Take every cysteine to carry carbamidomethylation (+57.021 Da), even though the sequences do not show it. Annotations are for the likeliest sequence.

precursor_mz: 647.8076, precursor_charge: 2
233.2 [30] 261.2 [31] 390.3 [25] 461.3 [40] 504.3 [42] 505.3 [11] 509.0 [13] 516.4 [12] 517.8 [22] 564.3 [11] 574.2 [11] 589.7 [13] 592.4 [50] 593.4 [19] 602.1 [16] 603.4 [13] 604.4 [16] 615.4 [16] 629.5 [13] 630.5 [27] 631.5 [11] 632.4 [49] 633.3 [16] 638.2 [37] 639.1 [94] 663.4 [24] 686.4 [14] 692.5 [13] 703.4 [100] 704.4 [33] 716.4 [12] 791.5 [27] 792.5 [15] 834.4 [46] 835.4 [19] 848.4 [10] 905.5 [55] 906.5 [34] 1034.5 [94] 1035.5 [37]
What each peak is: {"y4": 504.3, "y5 +Q": 632.4, "y6 +A": 703.4, "y7 +M": 834.4, "y8 +A": 905.5, "y9 +E": 1034.5, "y9^2": 517.8, "b3 +FIE": 390.3, "b4 +A": 461.3, "b5 +M": 592.4, "b6 +A": 663.4, "b7 +Q": 791.5, "y6-NH3": 686.4, "a2": 233.2, "a5": 564.3, "y2 or b2": 261.2, "p-H2O^2": 639.1, "y4 M+1": 505.3, "b5 M+1": 593.4, "y5 M+1": 633.3, "y6 M+1": 704.4, "b7 M+1": 792.5, "y7 M+1": 835.4, "y9 M+1": 1035.5}
Assignment: FIEAMAQDQNK
Probability correct: 0.99
Alternatives: none in contention
Modified residues: none
Precursor mass error: -1.3 ppm
Intensity explained: 77%
Bond coverage: 6 of 10
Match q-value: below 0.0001
Measured neutral mass: 1293.601 Da
Order taken from the database: F1-I2, D8-K11

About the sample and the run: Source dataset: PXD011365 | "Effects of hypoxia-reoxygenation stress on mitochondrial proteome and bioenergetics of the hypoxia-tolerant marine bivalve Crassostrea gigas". This one is from Magallana gigas. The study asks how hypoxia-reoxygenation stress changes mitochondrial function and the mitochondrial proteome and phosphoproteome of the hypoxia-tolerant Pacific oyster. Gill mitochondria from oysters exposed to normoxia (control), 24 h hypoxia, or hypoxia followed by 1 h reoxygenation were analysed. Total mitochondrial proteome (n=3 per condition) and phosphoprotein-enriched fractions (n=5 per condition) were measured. Experimental condition: material: gill mitochondria; extract: phosphoprotein-enriched mitochondrial proteins. Peptides were generated by digestion with trypsin. MS2 resolution: low (0.5 m/z tolerance).